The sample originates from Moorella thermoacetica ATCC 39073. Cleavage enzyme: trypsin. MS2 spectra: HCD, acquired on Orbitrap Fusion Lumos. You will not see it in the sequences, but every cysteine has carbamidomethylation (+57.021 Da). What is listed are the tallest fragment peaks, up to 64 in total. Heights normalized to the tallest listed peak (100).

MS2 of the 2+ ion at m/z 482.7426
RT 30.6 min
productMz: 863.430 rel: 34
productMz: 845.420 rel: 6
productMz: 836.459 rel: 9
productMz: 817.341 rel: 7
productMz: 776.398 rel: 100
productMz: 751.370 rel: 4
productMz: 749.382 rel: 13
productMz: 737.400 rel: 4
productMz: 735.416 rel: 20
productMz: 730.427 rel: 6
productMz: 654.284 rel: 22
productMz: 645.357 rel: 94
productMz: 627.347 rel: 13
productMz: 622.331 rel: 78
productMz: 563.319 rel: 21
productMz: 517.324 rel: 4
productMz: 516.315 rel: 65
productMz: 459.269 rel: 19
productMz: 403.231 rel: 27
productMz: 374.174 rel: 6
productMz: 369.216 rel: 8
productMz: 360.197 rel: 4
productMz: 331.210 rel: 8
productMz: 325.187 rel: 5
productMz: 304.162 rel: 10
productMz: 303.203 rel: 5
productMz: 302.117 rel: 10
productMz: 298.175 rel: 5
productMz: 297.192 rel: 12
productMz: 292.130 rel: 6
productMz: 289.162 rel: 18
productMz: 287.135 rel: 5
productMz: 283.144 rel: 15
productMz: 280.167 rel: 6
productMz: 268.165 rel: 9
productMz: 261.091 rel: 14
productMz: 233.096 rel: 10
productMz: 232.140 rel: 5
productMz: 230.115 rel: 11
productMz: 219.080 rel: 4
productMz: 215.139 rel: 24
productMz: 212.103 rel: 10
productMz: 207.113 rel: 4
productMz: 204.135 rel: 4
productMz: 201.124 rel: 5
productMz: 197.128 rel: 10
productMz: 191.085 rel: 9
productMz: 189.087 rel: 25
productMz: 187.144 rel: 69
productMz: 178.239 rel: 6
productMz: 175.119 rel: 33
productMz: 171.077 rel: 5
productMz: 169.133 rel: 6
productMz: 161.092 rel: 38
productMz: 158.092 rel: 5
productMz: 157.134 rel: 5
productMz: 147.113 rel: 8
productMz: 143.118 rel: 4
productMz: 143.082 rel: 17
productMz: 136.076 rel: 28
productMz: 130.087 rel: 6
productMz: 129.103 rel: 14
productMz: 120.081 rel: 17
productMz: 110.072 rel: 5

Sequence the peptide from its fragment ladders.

The neutral mass calculated from the precursor m/z 482.7426 and charge 2+ is 963.471 Da.

Starting from water plus a proton (19.018), the y series reads from the C-terminus:
y1 175.119: +156.101 = R
y2 304.162: +129.043 = E
y3 403.231: +99.069 = V
y4 516.315: +113.084 = L/I
y5 645.357: +129.042 = E
y6 776.398: +131.041 = M
y7 863.430: +87.032 = S
Subtract the last y ion from the whole peptide (MH+): 101.05 = T

Result: TSMELVER, 963.470 Da (calculated). Caveat: nothing in these steps tells L from I.

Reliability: 0.99
Matched peaks: y6+ (776.398), y5+ (645.357), y4+ (516.315), a2+ (161.092), y7+ (863.430), y1+ (175.119), y3+ (403.231), b2+ (189.087), internal-ME (261.091), y5-H2O+ (627.347), internal-ME-CO (233.096), y2+ (304.162), b3-H2O+ (302.117), internal-SM-CO (191.085), internal-MEL (374.174), a3+ (292.130), y7-H2O+ (845.420), y1-NH3+ (158.092), b2-H2O+ (171.077), y2-NH3+ (287.135), internal-SM (219.080)
Probably mixed in: GATLYQVGR [z=2] - b3+ (230.115), y2+ (232.140), y3+ (331.210), y4+ (459.269), y5+ (622.331), y6+ (735.416), y7+ (836.459)